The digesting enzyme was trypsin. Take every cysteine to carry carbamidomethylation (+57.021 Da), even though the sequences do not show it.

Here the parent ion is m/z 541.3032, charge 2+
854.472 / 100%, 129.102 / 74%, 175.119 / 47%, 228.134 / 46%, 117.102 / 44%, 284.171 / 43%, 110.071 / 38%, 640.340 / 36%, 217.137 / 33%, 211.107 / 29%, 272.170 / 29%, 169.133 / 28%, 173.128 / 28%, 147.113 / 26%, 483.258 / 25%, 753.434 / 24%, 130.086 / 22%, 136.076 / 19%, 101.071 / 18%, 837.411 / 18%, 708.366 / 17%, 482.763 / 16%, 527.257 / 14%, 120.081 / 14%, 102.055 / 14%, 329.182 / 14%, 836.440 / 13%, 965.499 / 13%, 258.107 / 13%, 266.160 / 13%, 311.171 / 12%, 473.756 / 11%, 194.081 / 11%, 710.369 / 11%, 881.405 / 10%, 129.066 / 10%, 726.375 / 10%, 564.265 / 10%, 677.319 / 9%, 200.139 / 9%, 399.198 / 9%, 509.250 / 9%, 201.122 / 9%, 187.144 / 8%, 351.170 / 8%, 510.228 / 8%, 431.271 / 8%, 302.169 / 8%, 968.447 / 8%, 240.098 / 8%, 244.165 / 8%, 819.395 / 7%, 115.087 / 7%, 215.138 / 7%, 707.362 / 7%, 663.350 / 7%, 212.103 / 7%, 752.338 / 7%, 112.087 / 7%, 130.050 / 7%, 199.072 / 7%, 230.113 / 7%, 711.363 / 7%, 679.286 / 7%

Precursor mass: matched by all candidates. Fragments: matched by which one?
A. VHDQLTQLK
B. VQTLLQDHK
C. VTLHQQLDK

Option: B; peptide: VQTLLQDHK.

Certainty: secure, 99%
Ion assignments:
ion	m/z
imm Q	101.071
imm H	110.071
y1-H2O	129.102
y1-NH3	130.086
y1	147.113
TL-CO internal	187.144
a2	200.139
b2-NH3	211.107
QT-H2O internal	212.103
TL internal	215.138
b2	228.134
QT internal	230.113
y2-H2O	266.160
y2	284.171
b3-H2O	311.171
b3	329.182
y3	399.198
y8-H2O^2	482.763
y8-NH3^2	483.258
y4-H2O	509.250
y4-NH3	510.228
y4	527.257
y5	640.340
y7	854.472
y8-NH3	965.499